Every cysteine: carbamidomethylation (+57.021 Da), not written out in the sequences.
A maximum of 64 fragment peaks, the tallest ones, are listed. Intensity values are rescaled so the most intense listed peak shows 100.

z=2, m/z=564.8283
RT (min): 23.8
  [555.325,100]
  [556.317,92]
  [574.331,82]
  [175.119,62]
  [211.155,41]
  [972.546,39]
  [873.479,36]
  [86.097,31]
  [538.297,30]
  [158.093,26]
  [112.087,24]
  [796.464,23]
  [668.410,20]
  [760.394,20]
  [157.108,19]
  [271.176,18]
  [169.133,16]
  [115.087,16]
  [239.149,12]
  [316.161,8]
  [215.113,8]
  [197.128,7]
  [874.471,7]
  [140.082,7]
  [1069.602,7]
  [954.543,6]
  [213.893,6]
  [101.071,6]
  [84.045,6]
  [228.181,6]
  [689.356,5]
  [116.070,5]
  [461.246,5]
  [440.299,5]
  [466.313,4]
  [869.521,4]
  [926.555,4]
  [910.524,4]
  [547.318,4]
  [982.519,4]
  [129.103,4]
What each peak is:
84.045 → immonium Q-NH3
86.097 → immonium L/I
101.071 → immonium Q
112.087 → immonium R-NH3
157.108 → y1-H2O
158.093 → y1-NH3
175.119 → y1
215.113 → y2-NH3
228.181 → a2
239.149 → b2-NH3
316.161 → y3-NH3
440.299 → b4
461.246 → y4
538.297 → b5-NH3
555.325 → b5
556.317 → precursor-NH3++
574.331 → y5
668.410 → b6
689.356 → y6
760.394 → y7
796.464 → b7
873.479 → y8
954.543 → b9
972.546 → y9
Candidate: RVLADIQTGR
Certainty: almost certain
PTMs: none | Formula: C47H85N17O15 | Calculated mass: 1127.6411 Da | Matched intensity: 81% | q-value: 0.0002 | Protein match: Ketol-acid reductoisomerase (NADP(+)) (ilvC, A0A1I7N3V1) | Residues: 277-286 | Order not shown by the fragments: T8-G9

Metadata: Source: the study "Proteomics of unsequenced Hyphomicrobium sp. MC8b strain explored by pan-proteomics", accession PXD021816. Material from Hyphomicrobium sp. MC8b was analysed. Recorded for this sample: strain: MC8b; material: cells; medium: mineral minimal medium; time: exponential phase; genome: PRJEB40967. Peptides were produced with trypsin as the protease. Tandem mass spectra were obtained on Q Exactive HF.